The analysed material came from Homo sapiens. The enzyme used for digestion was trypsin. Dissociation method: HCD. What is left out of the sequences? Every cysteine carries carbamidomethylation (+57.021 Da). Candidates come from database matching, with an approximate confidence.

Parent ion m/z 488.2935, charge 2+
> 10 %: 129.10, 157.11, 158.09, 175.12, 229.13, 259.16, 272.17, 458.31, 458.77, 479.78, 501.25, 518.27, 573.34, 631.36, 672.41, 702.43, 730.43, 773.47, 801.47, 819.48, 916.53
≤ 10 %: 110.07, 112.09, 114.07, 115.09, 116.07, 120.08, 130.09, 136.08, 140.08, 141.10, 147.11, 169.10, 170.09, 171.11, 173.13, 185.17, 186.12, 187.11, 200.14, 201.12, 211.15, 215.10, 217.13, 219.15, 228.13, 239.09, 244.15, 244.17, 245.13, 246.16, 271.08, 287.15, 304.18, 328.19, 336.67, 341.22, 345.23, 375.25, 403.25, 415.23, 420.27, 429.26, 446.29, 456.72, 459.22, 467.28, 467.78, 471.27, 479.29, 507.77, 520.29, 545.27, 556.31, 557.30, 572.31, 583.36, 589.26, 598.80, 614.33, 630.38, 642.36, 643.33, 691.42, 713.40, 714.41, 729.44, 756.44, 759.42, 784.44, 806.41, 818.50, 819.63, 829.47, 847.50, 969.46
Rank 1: RFVN[Deamidated]LVAR
ID confidence: 99%
PTMs: deamidation on N4
Formula: C44H74N14O11
Monoisotopic mass: 974.5661 Da
Precursor mass error: +6.4 ppm
Intensity explained: 74%
Bond coverage: 7 of 7
Order taken from the database: none
Fragment annotation: 479.78 [p-NH3++] | 518.27 [b4] | 458.31 [y4] | 175.12 [y1] | 730.43 [b6] | 819.48 [y7] | 631.36 [b5] | 801.47 [b7] | 773.47 [a7] | 229.13 [y2-NH3] | 672.41 [y6] | 501.25 [b4-NH3] | 157.11 [y1-H2O] | 158.09 [y1-NH3] | 702.43 [a6] | 573.34 [y5] | 120.08 [F immonium] | 713.40 [b6-NH3] | 112.09 [R-NH3 immonium] | 614.33 [b5-NH3] | 479.29 [p-H2O++] | 784.44 [b7-NH3] | 246.16 [y2] | 287.15 [b2-NH3] | 187.11 [int VN[Deamidated]-CO] | 345.23 [y3] | 403.25 [b3] | 375.25 [a3] | 556.31 [y5-NH3] | 171.11 [int VA] | 304.18 [b2] | 215.10 [int VN[Deamidated]]